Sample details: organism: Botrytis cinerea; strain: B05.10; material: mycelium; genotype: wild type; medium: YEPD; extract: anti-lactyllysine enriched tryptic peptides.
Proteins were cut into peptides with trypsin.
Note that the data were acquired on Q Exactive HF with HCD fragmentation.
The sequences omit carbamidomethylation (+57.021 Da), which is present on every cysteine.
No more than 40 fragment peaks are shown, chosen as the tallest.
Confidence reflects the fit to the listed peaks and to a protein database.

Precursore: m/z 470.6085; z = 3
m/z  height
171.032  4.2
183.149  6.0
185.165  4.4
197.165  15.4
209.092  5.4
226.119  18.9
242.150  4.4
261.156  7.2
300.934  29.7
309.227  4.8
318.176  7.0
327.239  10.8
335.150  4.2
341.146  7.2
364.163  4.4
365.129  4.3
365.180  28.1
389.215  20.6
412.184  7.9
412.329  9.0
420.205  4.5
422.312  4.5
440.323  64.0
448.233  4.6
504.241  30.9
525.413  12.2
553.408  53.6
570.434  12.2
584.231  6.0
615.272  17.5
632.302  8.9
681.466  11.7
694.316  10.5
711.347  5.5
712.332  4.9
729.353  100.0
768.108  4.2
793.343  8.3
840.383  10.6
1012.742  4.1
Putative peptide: KVVIIQPQDAGNK (prob. 99%)
Formula: C62H108N18O19
Calculated monoisotopic mass: 1408.8038 Da
Explained intensity: 78%
Backbone bonds with an ion: 9 of 12
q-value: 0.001
Stretches of unproven order: K1-V3, N12-K13
Identified fragments:
  261.156 y2+ +NK
  318.176 y3+ +G
  389.215 y4+ +A
  504.241 y5+ +D
  632.302 y6+ +Q
  729.353 y7+ +P
  365.180 y7++
  327.239 b3+ +KVV
  440.323 b4+ +I
  553.408 b5+ +I
  681.466 b6+ +Q
  615.272 y6-NH3+
  711.347 y7-H2O+
  712.332 y7-NH3+
  840.383 y8-NH3+
  420.205 y8-H2O++
  309.227 b3-H2O+
  422.312 b4-H2O+
  412.329 a4+
  525.413 a5+
  226.119 int(QP)
  242.150 int(IQ)
  341.146 int(PQD)
  412.184 int(PQDA)